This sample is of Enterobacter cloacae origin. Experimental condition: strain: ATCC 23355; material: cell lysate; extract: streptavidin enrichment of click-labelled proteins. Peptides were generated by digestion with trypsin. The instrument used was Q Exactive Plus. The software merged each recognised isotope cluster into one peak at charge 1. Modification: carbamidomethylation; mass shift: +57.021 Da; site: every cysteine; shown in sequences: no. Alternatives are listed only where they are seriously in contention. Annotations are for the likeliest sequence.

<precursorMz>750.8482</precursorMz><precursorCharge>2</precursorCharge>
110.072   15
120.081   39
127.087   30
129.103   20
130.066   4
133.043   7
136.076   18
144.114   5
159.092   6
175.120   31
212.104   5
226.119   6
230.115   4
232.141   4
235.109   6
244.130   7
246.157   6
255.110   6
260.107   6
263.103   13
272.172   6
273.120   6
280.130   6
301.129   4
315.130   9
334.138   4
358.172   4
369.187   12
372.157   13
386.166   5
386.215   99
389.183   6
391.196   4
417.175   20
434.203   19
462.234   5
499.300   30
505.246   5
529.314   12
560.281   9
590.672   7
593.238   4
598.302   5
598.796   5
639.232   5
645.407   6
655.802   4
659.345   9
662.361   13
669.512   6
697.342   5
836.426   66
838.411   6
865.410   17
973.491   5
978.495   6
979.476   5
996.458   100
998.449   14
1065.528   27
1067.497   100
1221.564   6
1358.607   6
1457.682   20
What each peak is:
  120.081 Imm-F
  133.043 Imm-C(cam)
  136.076 Imm-Y
  175.120 y1
  212.104 int PN
  235.109 a2
  263.103 b2
  358.172 int DK(carb)A
  369.187 y3-NH3
  386.215 y3
  417.175 b3-NH3
  434.203 b3
  499.300 y4
  505.246 b4
  662.361 y5
  836.426 y7
  996.458 y8
  1067.497 y9
  1221.564 y10-NH3
Rank 1: FDK(carb)ACSSYLPNR
Confidence in the match: 0.85
Formula: C64H97N19O21S | Precursor mass error: -0.6 ppm | Bonds covered: 8 of 11 | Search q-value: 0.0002 | Precursor neutral mass: 1499.682 Da